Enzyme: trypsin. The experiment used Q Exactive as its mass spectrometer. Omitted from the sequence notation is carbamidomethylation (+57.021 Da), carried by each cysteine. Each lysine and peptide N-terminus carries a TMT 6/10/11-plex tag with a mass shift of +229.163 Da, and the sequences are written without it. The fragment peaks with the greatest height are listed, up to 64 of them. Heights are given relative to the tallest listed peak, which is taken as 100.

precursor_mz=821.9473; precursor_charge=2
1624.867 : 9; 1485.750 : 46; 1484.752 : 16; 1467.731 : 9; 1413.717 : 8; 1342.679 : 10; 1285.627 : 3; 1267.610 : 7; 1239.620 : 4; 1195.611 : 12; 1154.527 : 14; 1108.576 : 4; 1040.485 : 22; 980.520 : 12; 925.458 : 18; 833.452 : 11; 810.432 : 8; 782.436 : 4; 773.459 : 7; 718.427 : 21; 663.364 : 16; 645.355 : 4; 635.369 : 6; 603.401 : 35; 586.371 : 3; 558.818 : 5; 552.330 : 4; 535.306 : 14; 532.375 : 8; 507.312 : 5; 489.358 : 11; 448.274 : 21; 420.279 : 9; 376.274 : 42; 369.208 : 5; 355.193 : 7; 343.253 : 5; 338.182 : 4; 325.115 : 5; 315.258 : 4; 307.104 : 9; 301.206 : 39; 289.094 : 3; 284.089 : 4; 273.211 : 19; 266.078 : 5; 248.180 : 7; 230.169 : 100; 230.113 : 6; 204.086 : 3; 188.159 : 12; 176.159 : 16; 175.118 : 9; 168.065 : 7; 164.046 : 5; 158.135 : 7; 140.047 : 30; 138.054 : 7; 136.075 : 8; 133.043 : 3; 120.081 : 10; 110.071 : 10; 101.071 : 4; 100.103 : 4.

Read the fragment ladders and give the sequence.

For precursor m/z 821.9473 and charge 2+: neutral mass 1641.880 Da.

y series, reading in from the C-terminus, initial value water plus a proton (19.018):
y1 376.274: +357.256 = K(+229.16)
y2 489.358: +113.084 = L/I
y3 603.401: +114.043 = N
y4 718.427: +115.026 = D
y5 833.452: +115.025 = D
y6 980.520: +147.068 = F
y7 1108.576: +128.056 = Q
y8 1195.611: +87.035 = S
y9 1342.679: +147.068 = F
MH+ exceeds the last y ion by 300.21, corresponding to A with the terminal +229.16

b ladder from the N-terminus, baseline proton = 1.007:
b1 301.206: +300.199 = A with the terminal +229.16
b2 448.274: +147.068 = F
b3 535.306: +87.032 = S
b4 663.364: +128.058 = Q
b5 810.432: +147.068 = F
b6 925.458: +115.026 = D
b7 1040.485: +115.027 = D
b8 1154.527: +114.042 = N
b9 1267.610: +113.083 = L/I
Going from the last b ion to the whole peptide (MH+ minus water): 357.27 = K(+229.16)

The peptide in the match is AFSQFDDNLK, at 1641.877 Da by calculation. The mass differences alone cannot distinguish L from I.

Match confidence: confident
Labelled peaks: 230.169 (cleaved tag); 376.274 (y1); 301.206 (b1); 603.401 (y3); 1040.485 (b7); 448.274 (b2); 718.427 (y4); 273.211 (a1); 925.458 (b6); 663.364 (b4); 1154.527 (b8); 535.306 (b3); 1195.611 (y8); 980.520 (y6); 833.452 (y5); 489.358 (y2); 1342.679 (y9); 120.081 (immonium F); 420.279 (a2); 810.432 (b5); 1267.610 (b9); 635.369 (a4); 507.312 (a3); 101.071 (immonium Q); 1108.576 (y7); 1239.620 (a9); 782.436 (a5); 645.355 (b4-H2O); 586.371 (y3-NH3)